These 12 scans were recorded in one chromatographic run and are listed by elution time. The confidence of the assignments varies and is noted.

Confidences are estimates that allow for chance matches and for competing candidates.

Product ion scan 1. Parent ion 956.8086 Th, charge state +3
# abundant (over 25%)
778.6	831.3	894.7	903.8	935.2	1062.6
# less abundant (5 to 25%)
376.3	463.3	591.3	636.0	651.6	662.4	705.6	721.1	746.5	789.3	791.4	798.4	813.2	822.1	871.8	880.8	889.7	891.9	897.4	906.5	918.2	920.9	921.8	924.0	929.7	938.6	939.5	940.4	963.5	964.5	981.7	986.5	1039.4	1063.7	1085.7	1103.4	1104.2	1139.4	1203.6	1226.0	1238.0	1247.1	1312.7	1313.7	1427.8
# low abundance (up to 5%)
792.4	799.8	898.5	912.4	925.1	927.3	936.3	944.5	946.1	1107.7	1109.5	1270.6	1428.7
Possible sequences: {"(tmt)-HQGVM(ox)VGMGQK(ac)DSYVGDEAQSK(tmt) selected as M+1": "70%", "(tmt)-HQGVMVGM(ox)GQK(ac)DSYVGDEAQSK(tmt) selected as M+1": "15%", "(tmt)-HQGVM(ox)VGMGQ(deam)K(ac)DSYVGDEAQSK(tmt)": "10%"}
Labelled peaks for the first candidate:
ion	m/z
y1	376.3
y2	463.3
y3	591.3
y4	662.4
y11-18^2+	705.6
b11^2+	721.1
b12^2+	778.6
y5	791.4
y5 13C	792.4
b5	798.4
b13^2+	822.1
b21^3+	831.3
y14^2+	891.9
b6	897.4
b6 13C	898.5
b14^2+	903.8
y6	906.5
y7	963.5
y7 13C	964.5
b16^2+	981.7
b17^2+	1039.4
y8	1062.6
y8 13C	1063.7
b8	1085.7
y18^2+	1109.5
b19^2+	1139.4
b20^2+	1203.6
b10	1270.6
y10	1312.7
y10 13C	1313.7
y11	1427.8
y11 13C	1428.7

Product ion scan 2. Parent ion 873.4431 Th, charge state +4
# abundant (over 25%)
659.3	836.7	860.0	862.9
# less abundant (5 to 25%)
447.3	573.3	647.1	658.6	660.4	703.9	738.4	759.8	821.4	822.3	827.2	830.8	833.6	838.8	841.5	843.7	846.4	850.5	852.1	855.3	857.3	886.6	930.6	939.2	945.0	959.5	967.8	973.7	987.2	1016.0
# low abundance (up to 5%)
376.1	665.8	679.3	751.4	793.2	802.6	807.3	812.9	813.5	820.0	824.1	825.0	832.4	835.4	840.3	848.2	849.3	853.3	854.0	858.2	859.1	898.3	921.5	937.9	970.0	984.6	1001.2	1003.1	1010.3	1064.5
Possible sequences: {"(tmt)-IDDPTDSK(tmt)PEDWDK(ac)PEHIPDPDAK(tmt) selected as M+1": "80%"}
Labelled peaks:
ion	m/z
y1	376.1
y2	447.3
b3	573.3
y4	659.3
y4 13C	660.4
b11^2+	836.7
y18-18^3+	862.9
b6	886.6
b7	973.7
y7	984.6
b13^2+	987.2

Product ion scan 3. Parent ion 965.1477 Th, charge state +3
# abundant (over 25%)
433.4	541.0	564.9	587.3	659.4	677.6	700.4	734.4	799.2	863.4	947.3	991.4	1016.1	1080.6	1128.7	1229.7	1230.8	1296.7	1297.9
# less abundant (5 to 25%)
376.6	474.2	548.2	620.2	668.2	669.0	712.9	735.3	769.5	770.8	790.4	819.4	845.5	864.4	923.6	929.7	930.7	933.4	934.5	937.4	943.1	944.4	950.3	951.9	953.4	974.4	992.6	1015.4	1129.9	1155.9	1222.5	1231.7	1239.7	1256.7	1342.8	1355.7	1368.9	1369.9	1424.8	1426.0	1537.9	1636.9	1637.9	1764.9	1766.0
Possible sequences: {"(tmt)-TQTVC(cam)NFTDGALVQHQEWDGK(tmt) selected as M+1": "85%"}
Backbone bonds with an ion: 15 of 20
Order not fixed by the main ion series: T1-V4, T8-D9, G20-K21
Labelled peaks:
ion	m/z
y2	433.4
b7^2+	541.0
y3	548.2
y7^2+	564.9
b4	659.4
b10^2+	677.6
b11^2+	712.9
y4	734.4
b12^2+	769.5
y11^2+	770.8
y12^2+	799.2
b5	819.4
y5-18	845.5
y5	863.4
y5 13C	864.4
b6	933.4
b6 13C	934.5
b15^2+	951.9
y6-17	974.4
y6	991.4
y6 13C	992.6
b16^2+	1015.4
b7	1080.6
y7	1128.7
y7 13C	1129.9
b19^2+	1230.8
y8-17	1239.7
y8	1256.7
b9	1296.7
b9 13C	1297.9
y9	1355.7
b11	1424.8
b12	1537.9
b13	1636.9
b13 13C	1637.9
b14	1764.9
b14 13C	1766.0

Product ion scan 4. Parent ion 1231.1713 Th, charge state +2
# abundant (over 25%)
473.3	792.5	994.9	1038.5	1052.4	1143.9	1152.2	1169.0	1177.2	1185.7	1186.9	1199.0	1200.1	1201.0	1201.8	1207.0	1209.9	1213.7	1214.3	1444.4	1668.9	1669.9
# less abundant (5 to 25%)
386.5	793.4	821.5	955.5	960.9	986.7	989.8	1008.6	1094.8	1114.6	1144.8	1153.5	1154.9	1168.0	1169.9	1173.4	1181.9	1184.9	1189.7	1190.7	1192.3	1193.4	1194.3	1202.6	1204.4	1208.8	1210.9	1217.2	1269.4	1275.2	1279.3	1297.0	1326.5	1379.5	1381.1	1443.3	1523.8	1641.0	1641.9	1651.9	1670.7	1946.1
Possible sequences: unassigned

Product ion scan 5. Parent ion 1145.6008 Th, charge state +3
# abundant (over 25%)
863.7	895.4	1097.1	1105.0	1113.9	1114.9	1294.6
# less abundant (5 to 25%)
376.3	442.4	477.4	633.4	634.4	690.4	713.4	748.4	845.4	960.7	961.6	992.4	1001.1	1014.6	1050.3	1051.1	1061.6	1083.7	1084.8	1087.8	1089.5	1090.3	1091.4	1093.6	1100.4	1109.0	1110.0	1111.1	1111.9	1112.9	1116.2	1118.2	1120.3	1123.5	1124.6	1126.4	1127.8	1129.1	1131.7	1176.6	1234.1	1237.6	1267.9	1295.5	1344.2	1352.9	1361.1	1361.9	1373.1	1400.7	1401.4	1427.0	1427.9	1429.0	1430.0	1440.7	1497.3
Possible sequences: {"(tmt)-VIISAPSADAPMFVMGVN(deam)HEK(ac)YDNSLK(tmt)": "35%"}
Labelled peaks:
ion	m/z
y1	376.3
b2	442.4
y4	690.4
b5	713.4
b9	1083.7
y18^2+	1176.6
y19^2+ or b21^2+	1234.1
y8	1267.9
b23^2+	1373.1
y24^2+	1440.7
y25^2+	1497.3

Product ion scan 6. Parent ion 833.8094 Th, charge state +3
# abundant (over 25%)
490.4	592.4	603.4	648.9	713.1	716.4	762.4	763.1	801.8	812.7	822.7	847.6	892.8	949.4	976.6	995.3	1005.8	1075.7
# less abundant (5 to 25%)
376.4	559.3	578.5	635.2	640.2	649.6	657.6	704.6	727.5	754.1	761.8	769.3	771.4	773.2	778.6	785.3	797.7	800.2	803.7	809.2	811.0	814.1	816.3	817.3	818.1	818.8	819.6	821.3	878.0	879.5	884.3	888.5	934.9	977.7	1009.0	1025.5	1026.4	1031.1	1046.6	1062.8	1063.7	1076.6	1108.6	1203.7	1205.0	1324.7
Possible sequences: {"(tmt)-AIGISNFNHLQVEMILNK(tmt)": "99%"}
Backbone bonds with an ion: 10 of 17
Order not fixed by the main ion series: A1-N8
Labelled peaks:
ion	m/z
y1	376.4
y2	490.4
b9^2+	592.4
y3	603.4
b10^2+	648.9
b11^2+	713.1
y4	716.4
y10^2+	727.5
b12^2+	762.4
b13-18^2+	818.1
y5	847.6
b14^2+	892.8
b15^2+	949.4
y6	976.6
y6 13C	977.7
b16^2+	1005.8
b8	1046.6
b17^2+	1062.8
y7	1075.7
y7 13C	1076.6
y8	1203.7

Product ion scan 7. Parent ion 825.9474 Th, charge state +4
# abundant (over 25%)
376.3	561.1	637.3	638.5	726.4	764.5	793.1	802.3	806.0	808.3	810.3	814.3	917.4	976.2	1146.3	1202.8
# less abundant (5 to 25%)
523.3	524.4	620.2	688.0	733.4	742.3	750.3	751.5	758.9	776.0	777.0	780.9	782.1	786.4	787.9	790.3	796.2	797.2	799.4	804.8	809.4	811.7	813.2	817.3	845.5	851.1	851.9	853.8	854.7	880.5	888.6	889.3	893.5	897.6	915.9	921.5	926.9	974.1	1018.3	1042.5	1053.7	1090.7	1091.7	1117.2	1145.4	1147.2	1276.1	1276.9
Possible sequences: {"(tmt)-TFIGPGGNM(ox)PGYLRPETAQGIFLNFK(tmt) selected as M+1": "45%", "(tmt)-TFIGPGGN(deam)M(ox)PGYLRPETAQGIFLNFK(tmt)": "35%"}
The extra dalton could be deamidation or an isotope peak.
Labelled peaks for the first candidate:
ion	m/z
y1	376.3
y2	523.3
y2 13C	524.4
y3	637.3
y4-17	733.4
y4	750.3
b13^2+	776.0
y19^3+	814.3
y5-17	880.5
b15-18^2+	893.5
y5	897.6
y17^2+	1090.7
b19^2+	1117.2

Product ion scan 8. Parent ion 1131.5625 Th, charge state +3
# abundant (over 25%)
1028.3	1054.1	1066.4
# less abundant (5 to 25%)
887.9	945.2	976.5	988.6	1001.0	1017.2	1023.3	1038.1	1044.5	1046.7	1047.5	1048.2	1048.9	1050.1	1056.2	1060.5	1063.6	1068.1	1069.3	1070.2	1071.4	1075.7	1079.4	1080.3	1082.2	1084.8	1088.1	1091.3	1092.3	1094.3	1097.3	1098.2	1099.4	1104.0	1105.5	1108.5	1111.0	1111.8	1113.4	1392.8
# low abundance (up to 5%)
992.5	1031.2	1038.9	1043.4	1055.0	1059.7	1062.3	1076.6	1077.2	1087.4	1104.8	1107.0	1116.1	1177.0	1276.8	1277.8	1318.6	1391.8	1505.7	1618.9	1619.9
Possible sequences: {"(tmt)-C(cam)IAVGESDGSIWNPDGIDPK(ac)ELEDFK(tmt) selected as M+1": "35%", "(tmt)-EDELTITEGEWLEVIEEGDADEWVK(tmt)": "15%", "(tmt)-C(cam)IAVGESDGSIWN(deam)PDGIDPK(ac)ELEDFK(tmt)": "5%"}
Labelled peaks for the first candidate:
ion	m/z
y13^2+	887.9
b17^2+	1001.0
y16^2+	1094.3
y8	1276.8
b11	1318.6
y9	1391.8
b13	1618.9
b13 13C	1619.9

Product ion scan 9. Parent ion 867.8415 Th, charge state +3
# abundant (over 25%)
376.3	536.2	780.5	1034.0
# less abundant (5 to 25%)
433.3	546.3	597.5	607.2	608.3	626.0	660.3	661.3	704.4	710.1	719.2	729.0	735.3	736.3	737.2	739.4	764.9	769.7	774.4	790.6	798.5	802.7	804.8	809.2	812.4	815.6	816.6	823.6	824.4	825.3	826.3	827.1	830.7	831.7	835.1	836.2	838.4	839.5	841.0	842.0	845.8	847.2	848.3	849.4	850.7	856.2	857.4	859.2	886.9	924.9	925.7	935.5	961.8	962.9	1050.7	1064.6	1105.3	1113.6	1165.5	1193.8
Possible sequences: {"(tmt)-LLLK(ac)VNQIGSVTESLQAC(cam)K(tmt)": "80%", "(tmt)-LLLK(ac)VNQIGSVTESIQAC(cam)K(tmt)": "15%"}
The sequence fits with Ile and with Leu.
Labelled peaks for the first candidate:
ion	m/z
y1	376.3
y2	536.2
b8^2+	597.5
y3	607.2
y3 13C	608.3
b9^2+	626.0
b11^2+	719.2
y4	735.3
y4 13C	736.3
b4	739.4
b12^2+	769.7
b5	838.4
b5 13C	839.5
y6	935.5
b17^2+	1034.0
y7 or y17-18^2+	1064.6
b18^2+	1113.6
y8	1165.5
b8	1193.8

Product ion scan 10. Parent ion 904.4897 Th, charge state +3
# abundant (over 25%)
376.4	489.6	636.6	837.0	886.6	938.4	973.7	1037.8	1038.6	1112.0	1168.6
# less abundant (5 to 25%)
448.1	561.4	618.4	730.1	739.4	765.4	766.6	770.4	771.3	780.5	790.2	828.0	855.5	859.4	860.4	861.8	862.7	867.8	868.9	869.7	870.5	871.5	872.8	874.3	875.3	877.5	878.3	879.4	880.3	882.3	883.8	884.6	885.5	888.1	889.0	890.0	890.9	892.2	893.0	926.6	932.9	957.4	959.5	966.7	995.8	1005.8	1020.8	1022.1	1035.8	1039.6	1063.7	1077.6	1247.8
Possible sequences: {"(tmt)-SQ(deam)DAEVGDGTTSVTLLAAEFLK(tmt)": "75%", "(tmt)-SQDAEVGDGTTSVTLLAAEFLK(tmt) selected as M+1": "5%"}
The extra dalton could be deamidation or an isotope peak.
Labelled peaks for the first candidate:
ion	m/z
y1	376.4
y2	489.6
b3	561.4
y3	636.6
b13^2+	739.4
y4	765.4
b14^2+	790.2
b6	860.4
y16^2+	926.6
b17^2+	938.4
b18^2+	973.7
y7	1020.8
b19^2+	1038.6
b20^2+	1112.0
b21^2+	1168.6

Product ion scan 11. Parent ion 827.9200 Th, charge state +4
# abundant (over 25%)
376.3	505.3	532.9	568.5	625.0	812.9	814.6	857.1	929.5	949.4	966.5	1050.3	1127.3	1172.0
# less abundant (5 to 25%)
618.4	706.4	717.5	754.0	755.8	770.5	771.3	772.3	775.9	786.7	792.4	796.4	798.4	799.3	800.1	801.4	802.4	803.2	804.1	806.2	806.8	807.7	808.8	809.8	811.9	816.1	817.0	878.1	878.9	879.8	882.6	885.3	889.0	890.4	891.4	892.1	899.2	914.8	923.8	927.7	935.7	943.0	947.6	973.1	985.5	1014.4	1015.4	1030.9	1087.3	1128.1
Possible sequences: {"(tmt)-EK(ac)LC(cam)YVALDFEQEMATAASSSSLEK(tmt) selected as M+1": "95%"}
Backbone bonds with an ion: 13 of 24
Order not fixed by the main ion series: E1-C4, Y5-V6, F10-E13, T16-A18
Labelled peaks:
ion	m/z
y1	376.3
y2	505.3
b6^2+	532.9
b7^2+	568.5
y3	618.4
b8^2+	625.0
y12^2+	706.4
y5	792.4
b4	802.4
b5-18	947.6
b13^2+	949.4
y7	966.5
y16^2+	973.1
b14^2+	1014.4
y17^2+	1030.9
b15^2+	1050.3
y18^2+	1087.3
y20^2+ or b18^2+	1172.0

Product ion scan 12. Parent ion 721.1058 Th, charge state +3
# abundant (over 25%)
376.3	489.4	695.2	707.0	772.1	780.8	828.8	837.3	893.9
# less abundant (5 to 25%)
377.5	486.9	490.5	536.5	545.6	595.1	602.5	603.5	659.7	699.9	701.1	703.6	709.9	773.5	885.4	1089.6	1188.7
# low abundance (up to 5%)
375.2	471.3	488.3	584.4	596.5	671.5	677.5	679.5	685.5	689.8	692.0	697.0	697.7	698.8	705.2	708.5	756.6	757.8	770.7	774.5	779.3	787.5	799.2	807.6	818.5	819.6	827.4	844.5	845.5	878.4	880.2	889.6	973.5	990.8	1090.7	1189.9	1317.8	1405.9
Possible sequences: {"(tmt)-ALEQFATVVEAK(ac)LIK(tmt) selected as M+1": "95%"}
Backbone bonds with an ion: 10 of 14
Order not fixed by the main ion series: A1-Q4, T7-V8
Labelled peaks:
ion	m/z
y1	376.3
y2	489.4
y2 13C	490.5
y7^2+ or b8-18^2+	536.5
b8^2+	545.6
y3-18	584.4
b9^2+	595.1
y3	602.5
y3 13C	603.5
b10^2+	659.7
b4	671.5
b11^2+	695.2
b5	818.5
b6	889.6
b8	1089.6
b8 13C	1090.7
b9	1188.7
b9 13C	1189.9
b10	1317.8

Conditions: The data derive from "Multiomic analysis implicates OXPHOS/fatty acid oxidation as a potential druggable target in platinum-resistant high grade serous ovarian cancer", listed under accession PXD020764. This sample is of Homo sapiens origin. Paired high grade serous ovarian cancer cell lines taken from three patients before and after acquiring platinum resistance were treated with carboplatin (8 and 24 hours) or vehicle, in biological triplicate, and profiled by multiomics to find pathways linked to resistance. These runs are the acetylome of the cell lines, multiplexed as six TMT-10plex groups, each with a pooled bridge channel. Sample details: material: cells; health: high grade serous ovarian cancer; extract: acetyl-lysine peptide enrichment (acetylome); multiplexed conditions: cell line pairs (platinum-sensitive and resistant), carboplatin 8 h, 24 h or vehicle, plus bridge channel. Protease used: trypsin. The peptide ions were fragmented by CID; the mass spectrometer was Orbitrap Fusion. Fragments were measured at unit resolution, so match them within 0.5 m/z.